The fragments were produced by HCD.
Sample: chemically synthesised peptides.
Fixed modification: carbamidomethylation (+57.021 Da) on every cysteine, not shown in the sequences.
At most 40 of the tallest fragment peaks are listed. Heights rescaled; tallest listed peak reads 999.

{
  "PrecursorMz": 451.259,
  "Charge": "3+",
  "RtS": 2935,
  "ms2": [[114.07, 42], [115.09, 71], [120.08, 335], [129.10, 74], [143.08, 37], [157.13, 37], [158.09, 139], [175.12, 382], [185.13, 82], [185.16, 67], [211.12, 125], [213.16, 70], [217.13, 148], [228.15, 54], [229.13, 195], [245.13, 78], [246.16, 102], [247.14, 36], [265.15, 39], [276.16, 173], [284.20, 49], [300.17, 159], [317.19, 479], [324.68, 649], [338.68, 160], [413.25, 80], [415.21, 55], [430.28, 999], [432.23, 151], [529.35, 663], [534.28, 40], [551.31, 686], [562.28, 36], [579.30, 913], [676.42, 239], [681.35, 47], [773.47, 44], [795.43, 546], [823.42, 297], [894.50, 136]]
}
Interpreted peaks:
m/z 175.12: y1 +R
m/z 246.16: y2 +A
m/z 317.19: y3 +A
m/z 430.28: y4 +L
m/z 529.35: y5 +V
m/z 676.42: y6 +F
m/z 773.47: y7 +P
m/z 228.15: b2 +AR
m/z 432.23: b4 +FG
m/z 579.30: b5 +F
m/z 338.68: b6²⁺ +P
m/z 823.42: b7 +F
m/z 158.09: y1-NH3
m/z 229.13: y2-NH3
m/z 300.17: y3-NH3
m/z 413.25: y4-NH3
m/z 211.12: b2-NH3
m/z 415.21: b4-NH3
m/z 562.28: b5-NH3
m/z 551.31: a5
m/z 795.43: a7
m/z 115.09: int(AA-CO)
m/z 143.08: int(AA)
m/z 157.13: int(LA-CO)
m/z 185.13: int(LA)
m/z 185.16: int(VL-CO)
m/z 213.16: int(VL)
m/z 217.13: int(FP-CO)
m/z 245.13: int(FP)
m/z 247.14: int(FV)
m/z 284.20: int(VLA)
m/z 120.08: imm(F)
Candidate peptides:
#1 ARFGFPFVLAAR | 0.99
Modified residues: none
Elemental formula: C66H98N18O13
Matched intensity: 86%
Precursor neutral mass: 1350.755 Da